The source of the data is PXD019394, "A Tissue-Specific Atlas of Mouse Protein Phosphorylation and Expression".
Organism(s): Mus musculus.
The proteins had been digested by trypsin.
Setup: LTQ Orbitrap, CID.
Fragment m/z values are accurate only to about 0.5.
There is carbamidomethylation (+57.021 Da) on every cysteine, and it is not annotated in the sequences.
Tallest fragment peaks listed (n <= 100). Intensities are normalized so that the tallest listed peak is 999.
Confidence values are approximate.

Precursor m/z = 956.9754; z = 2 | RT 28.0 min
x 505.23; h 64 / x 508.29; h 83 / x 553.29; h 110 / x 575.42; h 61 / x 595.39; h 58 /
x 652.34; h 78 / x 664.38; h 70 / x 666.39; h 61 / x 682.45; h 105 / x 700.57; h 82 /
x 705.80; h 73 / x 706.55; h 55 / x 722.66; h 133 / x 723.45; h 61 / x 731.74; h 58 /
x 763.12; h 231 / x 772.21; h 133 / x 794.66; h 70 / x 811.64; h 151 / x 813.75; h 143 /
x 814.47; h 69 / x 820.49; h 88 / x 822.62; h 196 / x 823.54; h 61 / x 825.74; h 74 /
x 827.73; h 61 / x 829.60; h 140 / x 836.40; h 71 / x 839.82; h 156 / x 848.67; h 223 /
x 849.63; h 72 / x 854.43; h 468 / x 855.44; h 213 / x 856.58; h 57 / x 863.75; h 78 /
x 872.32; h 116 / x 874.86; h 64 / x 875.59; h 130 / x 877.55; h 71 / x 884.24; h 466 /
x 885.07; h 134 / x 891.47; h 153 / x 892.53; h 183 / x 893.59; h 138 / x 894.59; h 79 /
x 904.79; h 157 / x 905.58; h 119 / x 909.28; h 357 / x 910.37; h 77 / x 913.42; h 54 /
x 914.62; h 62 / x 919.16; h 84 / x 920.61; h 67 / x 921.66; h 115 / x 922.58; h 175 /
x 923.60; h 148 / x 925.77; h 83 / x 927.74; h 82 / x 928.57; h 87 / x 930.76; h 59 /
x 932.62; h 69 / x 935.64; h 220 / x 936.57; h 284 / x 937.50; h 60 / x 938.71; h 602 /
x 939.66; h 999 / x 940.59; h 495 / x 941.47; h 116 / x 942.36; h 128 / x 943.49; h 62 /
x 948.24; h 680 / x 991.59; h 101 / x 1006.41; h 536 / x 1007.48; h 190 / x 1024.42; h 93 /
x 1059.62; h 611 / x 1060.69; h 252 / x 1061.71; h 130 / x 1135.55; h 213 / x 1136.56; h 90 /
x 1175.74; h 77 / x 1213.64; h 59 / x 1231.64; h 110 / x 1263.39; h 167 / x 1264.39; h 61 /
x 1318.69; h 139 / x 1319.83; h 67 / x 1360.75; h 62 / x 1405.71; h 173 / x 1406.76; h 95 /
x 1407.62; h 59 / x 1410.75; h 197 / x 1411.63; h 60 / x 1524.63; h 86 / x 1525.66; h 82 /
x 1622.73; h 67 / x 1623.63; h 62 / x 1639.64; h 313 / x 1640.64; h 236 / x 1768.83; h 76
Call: AVVTHSSGN[+0.9840]HGQALTYAAK (0.98)
Calculated monoisotopic mass: 1911.9439 Da; Error: -4.0 ppm; Explained intensity: 32%; Organism: Mus musculus; Precursor neutral mass: 1911.936 Da; Order taken from the database: G8-N9, G11-A13, T15-A18
Labelled peaks: y5 (553.29); y6 (666.39); y9 (922.58); y10 (1059.62); y12 (1231.64); y13 (1318.69); y14 (1405.71); y15 2+ (772.21); y16 2+ (822.62); y18 2+ (921.66); b5 (508.29); b6 (595.39); b7 (682.45); b9 (854.43); b10 (991.59); b14 (1360.75); b18 2+ (884.24); y12-H2O (1213.64); b7-H2O (664.38); b9-H2O (836.40); b17 2+ or y8-NH3 (848.67); p-H2O 2+ (948.24); b9 isotope (855.44); y10 isotope (1060.69); y13 isotope (1319.83); y14 isotope (1406.76)